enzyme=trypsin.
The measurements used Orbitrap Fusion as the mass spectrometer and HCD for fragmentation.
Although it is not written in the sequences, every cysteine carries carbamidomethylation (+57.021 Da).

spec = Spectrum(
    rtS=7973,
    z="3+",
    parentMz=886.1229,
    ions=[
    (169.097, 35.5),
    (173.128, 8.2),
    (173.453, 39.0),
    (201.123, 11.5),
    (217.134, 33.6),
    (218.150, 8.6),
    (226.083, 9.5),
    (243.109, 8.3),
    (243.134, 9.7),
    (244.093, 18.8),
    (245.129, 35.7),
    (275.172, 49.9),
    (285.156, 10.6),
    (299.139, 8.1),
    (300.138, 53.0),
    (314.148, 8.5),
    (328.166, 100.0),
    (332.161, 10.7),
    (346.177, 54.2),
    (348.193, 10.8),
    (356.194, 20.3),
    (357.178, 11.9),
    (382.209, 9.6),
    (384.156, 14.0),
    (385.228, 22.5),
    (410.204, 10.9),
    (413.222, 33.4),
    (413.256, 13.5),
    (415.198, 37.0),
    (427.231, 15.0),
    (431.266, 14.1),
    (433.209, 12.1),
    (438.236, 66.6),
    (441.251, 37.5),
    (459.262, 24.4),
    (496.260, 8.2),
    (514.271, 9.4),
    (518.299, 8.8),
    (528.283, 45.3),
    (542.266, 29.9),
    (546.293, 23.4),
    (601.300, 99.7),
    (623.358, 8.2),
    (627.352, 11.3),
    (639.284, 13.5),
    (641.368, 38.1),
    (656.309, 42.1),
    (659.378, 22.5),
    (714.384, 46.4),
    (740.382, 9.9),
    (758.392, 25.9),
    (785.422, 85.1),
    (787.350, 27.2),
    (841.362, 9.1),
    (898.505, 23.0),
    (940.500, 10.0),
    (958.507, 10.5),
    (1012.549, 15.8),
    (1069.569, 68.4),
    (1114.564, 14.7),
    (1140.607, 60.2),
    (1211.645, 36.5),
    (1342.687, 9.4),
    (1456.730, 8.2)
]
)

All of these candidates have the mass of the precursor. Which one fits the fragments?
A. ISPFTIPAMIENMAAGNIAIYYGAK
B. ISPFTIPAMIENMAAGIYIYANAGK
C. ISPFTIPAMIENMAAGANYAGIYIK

It is A, ISPFTIPAMIENMAAGNIAIYYGAK. Count of matched b and y ions: 17 for A, 11 for B and 10 for C.

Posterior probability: 0.99
Matched peaks: {"int PA": 169.097, "a2": 173.128, "b2": 201.123, "int PF-CO": 217.134, "y2": 218.150, "int EN-H2O": 226.083, "int AGN": 243.109, "int IE": 243.134, "int EN": 244.093, "int PF": 245.129, "y3": 275.172, "int GNI": 285.156, "int PAM": 300.138, "int AAGN": 314.148, "int PFT-H2O": 328.166, "int SPF": 332.161, "int PFT": 346.177, "int AIY": 348.193, "int AGNI": 356.194, "int IEN": 357.178, "int YYG": 384.156, "int IPAM": 413.222, "b4-H2O": 427.231, "int SPFT": 433.209, "y4": 438.236, "int PFTI": 459.262, "a5": 518.299, "b5-H2O": 528.283, "int PAMIE": 542.266, "b5": 546.293, "y5": 601.300, "int PFTIPA": 627.352, "b6-H2O": 641.368, "int PAMIEN": 656.309, "b6": 659.378, "y6": 714.384, "y7": 785.422, "y8": 898.505, "b9-H2O": 940.500, "b9": 958.507, "y9": 1012.549, "y10": 1069.569, "y11": 1140.607, "y12": 1211.645, "y13": 1342.687, "y14": 1456.730}